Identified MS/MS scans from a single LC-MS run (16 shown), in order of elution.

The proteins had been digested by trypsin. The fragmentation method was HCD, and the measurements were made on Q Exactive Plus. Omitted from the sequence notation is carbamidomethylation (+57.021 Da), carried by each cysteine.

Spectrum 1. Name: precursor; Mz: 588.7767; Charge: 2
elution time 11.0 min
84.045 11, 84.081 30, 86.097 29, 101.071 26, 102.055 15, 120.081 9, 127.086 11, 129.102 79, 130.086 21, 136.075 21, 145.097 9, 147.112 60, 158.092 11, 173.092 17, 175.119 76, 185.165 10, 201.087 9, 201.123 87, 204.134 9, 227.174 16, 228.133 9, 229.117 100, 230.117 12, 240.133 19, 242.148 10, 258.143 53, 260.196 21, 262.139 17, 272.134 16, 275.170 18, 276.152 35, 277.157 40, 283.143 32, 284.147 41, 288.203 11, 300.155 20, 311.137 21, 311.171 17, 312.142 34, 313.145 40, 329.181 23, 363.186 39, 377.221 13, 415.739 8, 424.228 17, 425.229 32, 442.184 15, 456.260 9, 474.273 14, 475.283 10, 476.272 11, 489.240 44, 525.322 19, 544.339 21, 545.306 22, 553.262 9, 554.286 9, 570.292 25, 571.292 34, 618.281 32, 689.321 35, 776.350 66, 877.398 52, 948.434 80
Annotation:
- y1, 175.119
- y4, 489.240
- y5, 618.281
- y6, 689.321
- y7, 776.350
- y8, 877.398
- y9, 948.434
- b2, 229.117
- b3, 300.155
- y1-NH3, 158.092
- a2, 201.123
- Imm-E-H2O, 84.045
- Imm-Q, 101.071
- Imm-E, 102.055
Interpretation: VEATSAEGQER, probability 99%

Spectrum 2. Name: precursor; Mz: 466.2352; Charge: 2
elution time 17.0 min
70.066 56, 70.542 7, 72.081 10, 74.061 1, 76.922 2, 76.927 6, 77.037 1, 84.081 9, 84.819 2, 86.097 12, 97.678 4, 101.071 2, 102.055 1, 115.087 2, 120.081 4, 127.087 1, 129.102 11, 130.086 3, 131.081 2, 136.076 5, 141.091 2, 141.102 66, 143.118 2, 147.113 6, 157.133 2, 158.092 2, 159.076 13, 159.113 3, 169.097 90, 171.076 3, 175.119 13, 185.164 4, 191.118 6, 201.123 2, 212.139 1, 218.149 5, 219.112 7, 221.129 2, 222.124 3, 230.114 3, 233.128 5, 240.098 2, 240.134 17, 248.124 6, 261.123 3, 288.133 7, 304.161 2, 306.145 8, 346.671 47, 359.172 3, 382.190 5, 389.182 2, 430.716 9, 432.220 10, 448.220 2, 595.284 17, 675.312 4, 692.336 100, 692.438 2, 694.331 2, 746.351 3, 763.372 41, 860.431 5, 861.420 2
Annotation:
- y1, 175.119
- y2, 304.161
- y3, 432.220
- y4, 595.284
- y5, 692.336
- y5²⁺, 346.671
- y6, 763.372
- y6²⁺, 382.190
- y7, 860.431
- y7²⁺, 430.716
- b2, 169.097
- b3, 240.134
- y1-NH3, 158.092
- y5-NH3, 675.312
- y6-NH3, 746.351
- b3-H2O, 222.124
- a2, 141.102
- a3, 212.139
- int. PY-CO, 233.128
- int. PY, 261.123
- int. PYQ, 389.182
- Imm-P, 70.066
- Imm-Q, 101.071
- Imm-E, 102.055
- Imm-Y, 136.076
Interpretation: APAPYQER, probability 99%

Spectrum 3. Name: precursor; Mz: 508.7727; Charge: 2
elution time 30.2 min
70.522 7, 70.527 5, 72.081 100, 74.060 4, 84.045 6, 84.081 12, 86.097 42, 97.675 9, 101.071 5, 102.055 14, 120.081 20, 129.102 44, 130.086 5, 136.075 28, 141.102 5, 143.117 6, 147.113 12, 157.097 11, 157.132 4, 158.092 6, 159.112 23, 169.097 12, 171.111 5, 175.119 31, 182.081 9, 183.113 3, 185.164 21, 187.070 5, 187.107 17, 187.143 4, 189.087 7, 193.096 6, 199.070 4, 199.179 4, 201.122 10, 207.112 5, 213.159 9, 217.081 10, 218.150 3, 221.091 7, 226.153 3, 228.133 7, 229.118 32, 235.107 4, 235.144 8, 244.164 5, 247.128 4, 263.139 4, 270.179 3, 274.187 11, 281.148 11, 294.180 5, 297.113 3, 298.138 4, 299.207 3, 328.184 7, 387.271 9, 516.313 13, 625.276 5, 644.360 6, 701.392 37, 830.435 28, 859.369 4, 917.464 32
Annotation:
- y1, 175.119
- y2, 274.187
- y3, 387.271
- y4, 516.313
- y6, 701.392
- y7, 830.435
- y8, 917.464
- b2, 187.107
- y1-NH3, 158.092
- b2-H2O, 169.097
- b3-H2O, 298.138
- a2, 159.112
- int. LV-CO, 185.164
- int. EG, 187.070
- int. SE-CO, 189.087
- int. SE-H2O, 199.070
- int. LV, 213.159
- int. SE, 217.081
- Imm-V, 72.081
- Imm-E-H2O, 84.045
- Imm-L/I, 86.097
- Imm-Q, 101.071
- Imm-E, 102.055
Interpretation: VSEGQELVR, probability 99%

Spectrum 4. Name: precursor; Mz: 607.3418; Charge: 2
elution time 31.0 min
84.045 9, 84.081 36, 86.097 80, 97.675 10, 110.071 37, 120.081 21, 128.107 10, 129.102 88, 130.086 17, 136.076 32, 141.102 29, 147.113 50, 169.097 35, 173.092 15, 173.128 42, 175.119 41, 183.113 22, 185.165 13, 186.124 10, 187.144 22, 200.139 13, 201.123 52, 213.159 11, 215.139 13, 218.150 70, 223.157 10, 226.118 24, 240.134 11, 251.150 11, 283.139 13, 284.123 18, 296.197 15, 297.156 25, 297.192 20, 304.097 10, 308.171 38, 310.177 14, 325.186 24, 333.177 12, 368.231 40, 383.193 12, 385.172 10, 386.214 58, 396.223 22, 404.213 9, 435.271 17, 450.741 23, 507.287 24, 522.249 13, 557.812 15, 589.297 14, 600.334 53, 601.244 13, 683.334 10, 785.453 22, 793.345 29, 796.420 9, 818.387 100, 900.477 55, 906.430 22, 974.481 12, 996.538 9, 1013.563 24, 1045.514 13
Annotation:
- y1, 147.113
- y2, 218.150
- y3, 333.177
- y4, 404.213
- y6, 600.334
- y8, 785.453
- y9, 900.477
- y9²⁺, 450.741
- y10, 1013.563
- y10²⁺, 507.287
- y11²⁺, 557.812
- b2, 201.123
- b10, 996.538
- y1-H2O, 129.102
- y1-NH3, 130.086
- y2-H2O, 200.139
- b2-H2O, 183.113
- b3-H2O, 296.197
- a2, 173.128
- int. PVAD, 383.193
- Imm-K-NH3, 84.081
- Imm-L/I, 86.097
Interpretation: VTLDGKPVADAK, probability 99%

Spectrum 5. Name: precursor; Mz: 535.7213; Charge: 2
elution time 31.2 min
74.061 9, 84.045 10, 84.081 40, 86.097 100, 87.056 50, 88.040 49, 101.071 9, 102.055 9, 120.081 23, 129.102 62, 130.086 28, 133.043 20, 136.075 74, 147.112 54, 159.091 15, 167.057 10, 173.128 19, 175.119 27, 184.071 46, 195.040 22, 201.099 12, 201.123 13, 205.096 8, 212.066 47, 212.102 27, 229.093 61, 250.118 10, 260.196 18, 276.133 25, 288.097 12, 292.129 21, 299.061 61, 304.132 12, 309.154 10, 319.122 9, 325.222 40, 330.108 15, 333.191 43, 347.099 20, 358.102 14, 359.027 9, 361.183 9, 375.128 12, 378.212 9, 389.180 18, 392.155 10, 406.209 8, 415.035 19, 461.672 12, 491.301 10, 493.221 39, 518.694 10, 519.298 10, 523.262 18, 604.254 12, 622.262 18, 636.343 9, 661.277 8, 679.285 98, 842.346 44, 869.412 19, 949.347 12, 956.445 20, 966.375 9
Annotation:
- y1, 147.112
- y2, 333.191
- y3, 493.221
- y4, 622.262
- y5, 679.285
- y6, 842.346
- b2, 229.093
- b3, 392.155
- y1-H2O, 129.102
- y1-NH3, 130.086
- y4-H2O, 604.254
- y5-H2O, 661.277
- b2-NH3, 212.066
- b3-NH3, 375.128
- a1, 87.056
- a2, 201.099
- int. GEC, 347.099
- Imm-E-H2O, 84.045
- Imm-K-NH3, 84.081
- Imm-E, 102.055
- Imm-C(cam), 133.043
- Imm-Y, 136.075
- Imm-W, 159.091
Interpretation: NNYGECWK, probability 99%

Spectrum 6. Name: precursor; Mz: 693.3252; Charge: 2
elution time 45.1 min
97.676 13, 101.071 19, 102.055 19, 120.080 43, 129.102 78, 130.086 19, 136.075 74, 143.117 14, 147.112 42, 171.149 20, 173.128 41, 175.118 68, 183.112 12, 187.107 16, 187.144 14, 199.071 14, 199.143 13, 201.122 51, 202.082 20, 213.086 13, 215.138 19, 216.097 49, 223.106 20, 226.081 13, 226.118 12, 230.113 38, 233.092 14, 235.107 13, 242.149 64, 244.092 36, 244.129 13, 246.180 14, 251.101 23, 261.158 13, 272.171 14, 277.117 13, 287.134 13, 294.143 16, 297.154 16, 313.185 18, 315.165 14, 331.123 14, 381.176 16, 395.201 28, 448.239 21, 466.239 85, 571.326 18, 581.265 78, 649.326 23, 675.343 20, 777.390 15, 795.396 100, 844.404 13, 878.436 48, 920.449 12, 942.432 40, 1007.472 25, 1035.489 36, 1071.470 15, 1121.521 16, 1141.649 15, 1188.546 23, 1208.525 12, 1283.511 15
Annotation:
- y1, 175.118
- y3, 395.201
- y4, 466.239
- y5, 581.265
- y7, 795.396
- y8, 942.432
- y9, 1071.470
- b2, 201.122
- b3, 315.165
- y7-H2O, 777.390
- y8-CH4SO, 878.436
- y9-CH4SO, 1007.472
- y10-CH4SO, 1121.521
- b2-H2O, 183.112
- b3-H2O, 297.154
- a2, 173.128
- int. DAG, 244.092
- int. SNE, 331.123
- Imm-E, 102.055
- Imm-Y, 136.075
Interpretation: LSNEM[+15.9949]TLDAGYR, probability 99%

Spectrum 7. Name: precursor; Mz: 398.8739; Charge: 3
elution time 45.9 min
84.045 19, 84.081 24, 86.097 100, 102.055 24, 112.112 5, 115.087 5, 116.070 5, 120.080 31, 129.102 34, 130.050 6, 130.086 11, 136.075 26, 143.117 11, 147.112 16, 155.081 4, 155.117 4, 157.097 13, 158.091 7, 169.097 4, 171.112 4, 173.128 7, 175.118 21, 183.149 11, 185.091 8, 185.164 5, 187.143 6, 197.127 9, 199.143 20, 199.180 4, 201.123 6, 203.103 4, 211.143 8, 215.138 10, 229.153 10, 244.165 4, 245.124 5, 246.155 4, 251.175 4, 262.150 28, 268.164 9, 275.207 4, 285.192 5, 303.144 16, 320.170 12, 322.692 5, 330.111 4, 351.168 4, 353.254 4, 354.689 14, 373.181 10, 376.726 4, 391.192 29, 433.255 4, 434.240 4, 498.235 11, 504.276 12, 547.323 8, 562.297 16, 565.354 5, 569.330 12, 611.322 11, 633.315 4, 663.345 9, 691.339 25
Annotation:
- y1, 175.118
- y2, 262.150
- y3, 391.192
- y4, 504.276
- y5, 633.315
- b2, 320.170
- b3, 433.255
- b4, 562.297
- b5, 691.339
- y1-NH3, 158.091
- y2-NH3, 245.124
- y3-H2O, 373.181
- b2-NH3, 303.144
- a5, 663.345
- Imm-E-H2O, 84.045
- Imm-L/I, 86.097
- Imm-E, 102.055
- Imm-Y, 136.075
Interpretation: YRIEELESR, probability 99%

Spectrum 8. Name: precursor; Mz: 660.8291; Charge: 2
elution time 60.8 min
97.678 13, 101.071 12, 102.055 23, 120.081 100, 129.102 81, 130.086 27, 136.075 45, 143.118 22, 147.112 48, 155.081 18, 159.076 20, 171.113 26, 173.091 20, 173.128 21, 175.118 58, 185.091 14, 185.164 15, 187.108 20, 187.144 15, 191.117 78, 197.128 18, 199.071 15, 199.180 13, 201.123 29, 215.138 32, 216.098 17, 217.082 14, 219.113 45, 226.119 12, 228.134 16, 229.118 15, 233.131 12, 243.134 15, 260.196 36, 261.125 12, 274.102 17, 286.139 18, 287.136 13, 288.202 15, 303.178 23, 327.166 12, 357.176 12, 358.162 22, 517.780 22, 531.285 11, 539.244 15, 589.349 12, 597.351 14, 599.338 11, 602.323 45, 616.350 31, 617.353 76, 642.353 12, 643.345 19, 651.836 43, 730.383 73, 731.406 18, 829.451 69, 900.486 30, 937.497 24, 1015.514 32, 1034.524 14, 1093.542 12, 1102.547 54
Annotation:
- y1, 175.118
- y2, 288.202
- y4, 531.285
- y5, 602.323
- y6, 730.383
- y7, 829.451
- y8, 900.486
- y9, 1015.514
- y10, 1102.547
- b2, 219.113
- a2, 191.117
- int. SDA, 274.102
- int. DAV, 286.139
- int. ENL, 357.176
- Imm-Q, 101.071
- Imm-E, 102.055
- Imm-F, 120.081
Interpretation: AFSDAVQAENLR, probability 99%

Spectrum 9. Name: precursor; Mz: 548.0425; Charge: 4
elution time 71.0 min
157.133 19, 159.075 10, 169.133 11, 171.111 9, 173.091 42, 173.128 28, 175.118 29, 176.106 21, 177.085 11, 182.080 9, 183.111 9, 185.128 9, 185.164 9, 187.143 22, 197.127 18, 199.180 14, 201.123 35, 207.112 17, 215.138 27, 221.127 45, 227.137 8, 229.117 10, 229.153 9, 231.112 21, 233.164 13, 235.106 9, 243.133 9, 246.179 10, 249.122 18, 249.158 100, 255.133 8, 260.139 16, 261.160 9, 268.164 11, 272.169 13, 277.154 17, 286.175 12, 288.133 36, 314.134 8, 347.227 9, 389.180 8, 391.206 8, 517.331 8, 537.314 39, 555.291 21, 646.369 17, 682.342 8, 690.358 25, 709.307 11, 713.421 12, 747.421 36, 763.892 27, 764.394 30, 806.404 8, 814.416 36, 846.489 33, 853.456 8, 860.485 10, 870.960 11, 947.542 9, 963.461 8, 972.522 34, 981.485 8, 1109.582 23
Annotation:
- y2, 246.179
- y5, 537.314
- y9, 972.522
- y10, 1109.582
- y10²⁺, 555.291
- y13²⁺, 690.358
- y14²⁺, 763.892
- y15²⁺, 814.416
- y16²⁺, 870.960
- b2, 277.154
- b9, 981.485
- y2-NH3, 229.153
- a2, 249.158
- int. ITA-H2O, 268.164
- int. ITA, 286.175
- int. PGHV, 391.206
- y14²⁺ 13C, 764.394
Interpretation: YITALTFGNVHGSYKPGHVK, probability 99%

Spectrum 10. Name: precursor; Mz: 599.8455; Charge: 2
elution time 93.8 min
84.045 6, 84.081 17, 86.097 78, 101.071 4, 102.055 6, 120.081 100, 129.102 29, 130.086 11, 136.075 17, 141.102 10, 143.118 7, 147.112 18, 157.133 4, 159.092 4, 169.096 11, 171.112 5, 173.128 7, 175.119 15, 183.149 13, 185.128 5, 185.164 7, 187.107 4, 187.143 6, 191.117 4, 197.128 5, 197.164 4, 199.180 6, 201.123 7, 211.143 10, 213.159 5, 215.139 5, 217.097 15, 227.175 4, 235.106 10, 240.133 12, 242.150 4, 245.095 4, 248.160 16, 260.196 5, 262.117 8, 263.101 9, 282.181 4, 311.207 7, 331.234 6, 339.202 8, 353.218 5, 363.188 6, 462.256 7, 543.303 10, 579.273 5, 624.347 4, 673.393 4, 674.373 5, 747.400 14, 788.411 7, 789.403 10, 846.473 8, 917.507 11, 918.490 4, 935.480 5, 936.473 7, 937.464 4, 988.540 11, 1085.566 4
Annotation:
- y1, 147.112
- y2, 248.160
- y3, 363.188
- y4, 462.256
- y6, 747.400
- y7, 846.473
- y8, 917.507
- y9, 988.540
- y10²⁺, 543.303
- b2, 211.143
- b3, 282.181
- b4, 353.218
- y1-H2O, 129.102
- y1-NH3, 130.086
- a2, 183.149
- int. PAA, 240.133
- int. AAV, 242.150
- int. PAAV, 339.202
- int. PAAVWV, 624.347
- Imm-K-NH3, 84.081
- Imm-L/I, 86.097
- Imm-W, 159.092
Interpretation: LPAAVWVVDTK, probability 99%

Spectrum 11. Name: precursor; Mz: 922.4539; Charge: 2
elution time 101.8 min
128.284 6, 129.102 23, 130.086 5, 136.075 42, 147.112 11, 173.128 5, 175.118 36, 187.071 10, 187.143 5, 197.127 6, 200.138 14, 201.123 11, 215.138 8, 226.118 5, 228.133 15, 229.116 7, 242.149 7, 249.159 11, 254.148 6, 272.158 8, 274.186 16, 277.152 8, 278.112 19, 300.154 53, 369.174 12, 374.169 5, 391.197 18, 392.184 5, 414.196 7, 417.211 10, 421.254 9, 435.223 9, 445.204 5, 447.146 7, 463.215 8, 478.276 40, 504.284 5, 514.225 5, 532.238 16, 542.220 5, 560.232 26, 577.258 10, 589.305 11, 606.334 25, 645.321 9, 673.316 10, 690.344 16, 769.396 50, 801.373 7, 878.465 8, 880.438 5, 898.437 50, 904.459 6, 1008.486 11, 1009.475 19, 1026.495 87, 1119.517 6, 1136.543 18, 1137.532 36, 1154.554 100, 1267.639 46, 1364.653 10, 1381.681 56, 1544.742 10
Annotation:
- y1, 175.118
- y2, 274.186
- y3, 421.254
- y4, 478.276
- y5, 606.334
- y6, 769.396
- y7, 898.437
- y8, 1026.495
- y9, 1154.554
- y10, 1267.639
- y11, 1381.681
- y12, 1544.742
- b2, 187.071
- b3, 300.154
- b4, 463.215
- b5, 577.258
- b6, 690.344
- y5-NH3, 589.305
- y8-H2O, 1008.486
- y8-NH3, 1009.475
- y9-H2O, 1136.543
- y9-NH3, 1137.532
- y11-NH3, 1364.653
- b4-H2O, 445.204
- b5-NH3, 560.232
- b6-NH3, 673.316
- b7-NH3, 801.373
- a3, 272.158
- a4, 435.223
- int. NL-CO, 200.138
- int. DL-CO, 201.123
- int. NL, 228.133
- int. DL, 229.116
- int. LQ, 242.149
- int. LY-CO, 249.159
- int. LY, 277.152
- int. YN, 278.112
- int. LYN, 391.197
- Imm-Y, 136.075
Interpretation: ADLYNLQQEYQGFVR, probability 99%

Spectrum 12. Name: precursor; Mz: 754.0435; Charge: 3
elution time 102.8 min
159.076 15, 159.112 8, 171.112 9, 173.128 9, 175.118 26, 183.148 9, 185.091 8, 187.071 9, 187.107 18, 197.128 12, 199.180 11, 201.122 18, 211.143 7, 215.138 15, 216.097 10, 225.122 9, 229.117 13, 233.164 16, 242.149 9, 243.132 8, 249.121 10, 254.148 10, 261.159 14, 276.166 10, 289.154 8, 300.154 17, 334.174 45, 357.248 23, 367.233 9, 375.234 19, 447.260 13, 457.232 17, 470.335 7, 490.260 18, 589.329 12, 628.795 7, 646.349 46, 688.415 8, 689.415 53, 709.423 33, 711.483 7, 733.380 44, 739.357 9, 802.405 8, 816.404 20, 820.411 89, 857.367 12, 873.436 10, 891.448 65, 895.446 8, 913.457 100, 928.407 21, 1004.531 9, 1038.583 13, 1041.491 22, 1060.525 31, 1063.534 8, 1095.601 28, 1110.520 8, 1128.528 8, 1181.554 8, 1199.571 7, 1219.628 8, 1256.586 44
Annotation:
- y1, 175.118
- y2, 276.166
- y3, 375.234
- y4, 490.260
- y5, 589.329
- y6, 646.349
- y7, 733.380
- y8, 820.411
- y9, 891.448
- y10, 1004.531
- y13, 1219.628
- b2, 159.076
- b3, 216.097
- b8, 857.367
- b9, 928.407
- b10, 1041.491
- b11, 1128.528
- b12, 1199.571
- b13, 1256.586
- b13²⁺, 628.795
- y8-H2O, 802.405
- y9-H2O, 873.436
- b11-H2O, 1110.520
- b12-H2O, 1181.554
- int. GL, 171.112
- int. IS-CO, 173.128
- int. GE, 187.071
- int. IS, 201.122
- int. LD, 229.117
- int. FL-CO, 233.164
- int. AGL, 242.149
- int. FL, 261.159
Interpretation: ASGEFLDHAISAGLASSGVDVTR, probability 99%

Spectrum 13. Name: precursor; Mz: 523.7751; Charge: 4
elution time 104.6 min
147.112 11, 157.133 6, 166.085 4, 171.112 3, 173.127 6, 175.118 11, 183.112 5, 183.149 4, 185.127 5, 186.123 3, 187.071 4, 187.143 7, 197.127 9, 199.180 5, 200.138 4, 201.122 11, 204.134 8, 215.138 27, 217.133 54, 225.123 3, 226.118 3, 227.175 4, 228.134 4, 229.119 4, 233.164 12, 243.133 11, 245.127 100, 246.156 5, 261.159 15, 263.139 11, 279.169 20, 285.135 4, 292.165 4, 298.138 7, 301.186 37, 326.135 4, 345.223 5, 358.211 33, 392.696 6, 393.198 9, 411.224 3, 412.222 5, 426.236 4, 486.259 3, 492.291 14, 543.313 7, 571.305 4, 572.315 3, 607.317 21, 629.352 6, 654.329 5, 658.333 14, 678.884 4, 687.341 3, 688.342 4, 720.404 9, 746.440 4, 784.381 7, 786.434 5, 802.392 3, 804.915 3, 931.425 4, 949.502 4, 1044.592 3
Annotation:
- y1, 147.112
- y2, 204.134
- y3, 301.186
- y5, 543.313
- y6, 658.333
- y7, 786.434
- y8, 949.502
- y13²⁺, 804.915
- b2, 243.133
- y2-H2O, 186.123
- y4-H2O, 412.222
- y11-NH3²⁺, 654.329
- b2-H2O, 225.123
- a2, 215.138
Interpretation: LEIQHFFEVYKDLEPGK, probability 99%

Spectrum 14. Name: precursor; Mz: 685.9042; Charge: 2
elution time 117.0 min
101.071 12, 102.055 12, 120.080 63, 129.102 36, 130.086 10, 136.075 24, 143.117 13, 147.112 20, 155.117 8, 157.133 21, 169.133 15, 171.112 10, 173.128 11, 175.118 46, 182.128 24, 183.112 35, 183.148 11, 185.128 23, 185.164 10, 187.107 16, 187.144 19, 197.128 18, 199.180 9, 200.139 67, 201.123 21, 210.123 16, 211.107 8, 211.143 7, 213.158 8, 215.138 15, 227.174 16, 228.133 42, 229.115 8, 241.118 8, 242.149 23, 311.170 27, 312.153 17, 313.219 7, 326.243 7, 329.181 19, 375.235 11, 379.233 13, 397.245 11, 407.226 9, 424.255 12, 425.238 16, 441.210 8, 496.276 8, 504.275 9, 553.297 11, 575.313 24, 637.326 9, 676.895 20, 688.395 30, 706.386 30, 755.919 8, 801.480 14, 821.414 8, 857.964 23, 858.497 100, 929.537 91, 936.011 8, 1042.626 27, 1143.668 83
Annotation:
- y1, 175.118
- y3, 375.235
- y4, 504.275
- y5, 575.313
- y6, 688.395
- y7, 801.480
- y8, 858.497
- y9, 929.537
- y10, 1042.626
- y11, 1143.668
- b2, 228.133
- b3, 329.181
- b2-H2O, 210.123
- b2-NH3, 211.107
- b3-H2O, 311.170
- b3-NH3, 312.153
- b4-H2O, 424.255
- b4-NH3, 425.238
- b5-NH3, 496.276
- b6-NH3, 553.297
- a1, 101.071
- a2, 200.139
- p-H2O²⁺, 676.895
- int. GL-CO, 143.117
- int. IA-CO, 157.133
- int. GL, 171.112
- int. VT-CO, 173.128
- int. VT-H2O, 183.112
- int. IA, 185.128
- int. TI-CO, 187.144
- int. TI-H2O, 197.128
- int. LL-CO, 199.180
- int. VT, 201.123
- int. TI, 215.138
- int. LL, 227.174
- int. IAG, 242.149
- Imm-E, 102.055
Interpretation: QVTIAGLLAETVR, probability 99%

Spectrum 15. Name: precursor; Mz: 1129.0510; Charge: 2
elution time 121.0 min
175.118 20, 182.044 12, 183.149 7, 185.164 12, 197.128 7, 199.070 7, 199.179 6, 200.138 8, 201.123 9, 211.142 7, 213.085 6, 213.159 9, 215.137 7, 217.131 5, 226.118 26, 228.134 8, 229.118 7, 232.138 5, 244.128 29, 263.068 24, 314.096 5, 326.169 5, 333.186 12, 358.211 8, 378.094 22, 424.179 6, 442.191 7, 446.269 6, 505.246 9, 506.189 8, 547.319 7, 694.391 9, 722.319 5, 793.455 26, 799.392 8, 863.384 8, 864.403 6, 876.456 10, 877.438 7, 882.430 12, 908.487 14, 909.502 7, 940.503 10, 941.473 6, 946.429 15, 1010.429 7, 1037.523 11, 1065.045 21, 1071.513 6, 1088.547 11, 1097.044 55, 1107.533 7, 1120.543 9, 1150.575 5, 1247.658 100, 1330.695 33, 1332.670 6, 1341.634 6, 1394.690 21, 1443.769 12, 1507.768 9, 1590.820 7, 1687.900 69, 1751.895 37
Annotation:
- y1, 175.118
- y2, 232.138
- y3, 333.186
- y4, 446.269
- y5, 547.319
- y6, 694.391
- y7, 793.455
- y8, 908.487
- y9, 1037.523
- y11, 1247.658
- y12, 1394.690
- y13, 1507.768
- y15, 1751.895
- y15²⁺, 876.456
- y16²⁺, 940.503
- b2, 263.068
- b3, 378.094
- b4, 506.189
- b7, 863.384
- b8, 1010.429
- y12-CH4SO, 1330.695
- y13-CH4SO, 1443.769
- y15-CH4SO, 1687.900
- b2-CH4SO, 199.070
- b3-CH4SO, 314.096
- b4-CH4SO, 442.191
- b7-CH4SO, 799.392
- b8-CH4SO, 946.429
- p-CH4SO²⁺, 1097.044
- p-NH3²⁺, 1120.543
- int. PI-CO, 183.149
- int. TI-H2O, 197.128
- int. PI, 211.142
- int. TI, 215.137
- int. DK, 244.128
- int. PFL, 358.211
- int. PFLM[+15.9949], 505.246
Interpretation: DM[+15.9949]DKPFLM[+15.9949]PIEDVFTITGR, probability 99%

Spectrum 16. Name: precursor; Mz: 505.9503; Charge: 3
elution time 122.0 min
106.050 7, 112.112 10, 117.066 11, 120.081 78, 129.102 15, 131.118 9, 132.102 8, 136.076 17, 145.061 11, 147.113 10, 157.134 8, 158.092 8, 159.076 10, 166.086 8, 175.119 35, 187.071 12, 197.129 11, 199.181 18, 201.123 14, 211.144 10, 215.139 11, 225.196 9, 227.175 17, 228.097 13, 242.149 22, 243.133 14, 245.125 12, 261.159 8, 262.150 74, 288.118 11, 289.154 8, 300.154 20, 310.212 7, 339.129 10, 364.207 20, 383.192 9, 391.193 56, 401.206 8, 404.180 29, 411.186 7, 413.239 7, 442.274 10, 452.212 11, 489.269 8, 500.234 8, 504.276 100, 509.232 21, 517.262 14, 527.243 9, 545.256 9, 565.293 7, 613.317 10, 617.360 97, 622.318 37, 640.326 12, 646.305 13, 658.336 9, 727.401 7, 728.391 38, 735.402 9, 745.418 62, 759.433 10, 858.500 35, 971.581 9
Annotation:
- y1, 175.119
- y2, 262.150
- y3, 391.193
- y4, 504.276
- y5, 617.360
- y6, 745.418
- y7, 858.500
- y8, 971.581
- b2, 145.061
- b6, 545.256
- b7, 658.336
- y1-NH3, 158.092
- y2-NH3, 245.125
- y6-H2O, 727.401
- y6-NH3, 728.391
- y6-H2O²⁺, 364.207
- b3-H2O, 228.097
- b6-H2O, 527.243
- b7-H2O, 640.326
- a2, 117.066
- a6, 517.262
- int. TG, 159.076
- int. GE, 187.071
- int. LL-CO, 199.181
- int. EL-CO, 215.139
- int. LL, 227.175
- int. LQ, 242.149
- int. EL, 243.133
- int. TGE, 288.118
- int. GEL, 300.154
- int. GELL, 413.239
Interpretation: GSTGELLLQLLESR, probability 99%